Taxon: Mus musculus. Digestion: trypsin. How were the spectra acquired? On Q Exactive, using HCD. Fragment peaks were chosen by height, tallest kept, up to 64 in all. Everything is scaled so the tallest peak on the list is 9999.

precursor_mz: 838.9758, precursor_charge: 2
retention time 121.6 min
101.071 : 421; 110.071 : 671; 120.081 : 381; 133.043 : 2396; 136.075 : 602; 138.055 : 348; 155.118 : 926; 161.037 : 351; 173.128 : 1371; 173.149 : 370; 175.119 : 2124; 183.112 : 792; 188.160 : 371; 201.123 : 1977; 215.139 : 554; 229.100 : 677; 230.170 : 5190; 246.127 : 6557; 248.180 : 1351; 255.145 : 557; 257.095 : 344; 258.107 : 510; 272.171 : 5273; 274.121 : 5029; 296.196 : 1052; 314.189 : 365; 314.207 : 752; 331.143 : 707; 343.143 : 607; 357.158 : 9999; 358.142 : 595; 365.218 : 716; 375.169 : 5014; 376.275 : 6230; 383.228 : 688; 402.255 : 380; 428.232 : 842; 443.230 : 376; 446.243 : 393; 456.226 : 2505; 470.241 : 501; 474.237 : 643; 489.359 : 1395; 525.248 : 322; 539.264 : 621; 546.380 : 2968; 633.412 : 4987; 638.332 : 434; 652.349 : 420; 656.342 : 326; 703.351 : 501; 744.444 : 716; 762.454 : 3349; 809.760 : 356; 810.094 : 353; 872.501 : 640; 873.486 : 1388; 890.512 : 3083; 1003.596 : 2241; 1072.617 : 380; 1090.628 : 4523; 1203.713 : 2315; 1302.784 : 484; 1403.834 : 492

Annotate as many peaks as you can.
y(1) 376.28, y(2) 489.36, y(3) 546.38, y(4) 633.41, y(5) 762.45, y(6) 890.51, y(7) 1003.60, y(8) 1090.63, y(9) 1203.71, y(10) 1302.78, y(11) 1403.83, b(2) 274.12, b(3) 375.17, b(4) 474.24, y(5)-H2O 744.44, y(6)-H2O 872.50, y(6)-NH3 873.49, y(8)-H2O 1072.62, b(3)-H2O 357.16, b(4)-H2O 456.23, b(6)-H2O 656.34, a(1) 133.04, a(2) 246.13, a(4) 446.24, internal TV-CO 173.13, internal TV-H2O 183.11, internal TV 201.12, internal LT 215.14, internal QE 258.11, internal LTV-H2O 296.20, internal LTV 314.21, Q immonium 101.07, whole tag 230.17

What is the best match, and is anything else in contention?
{"C(cam)LTVLSLQESGLK(tmt)": 0.99}

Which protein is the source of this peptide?
Filamin-B (Flnb, Q80X90), residues 2289 to 2301.

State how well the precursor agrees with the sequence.
m/z calculated: 838.9764. Resulting error: -0.7 ppm.

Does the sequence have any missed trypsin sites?
No missed sites.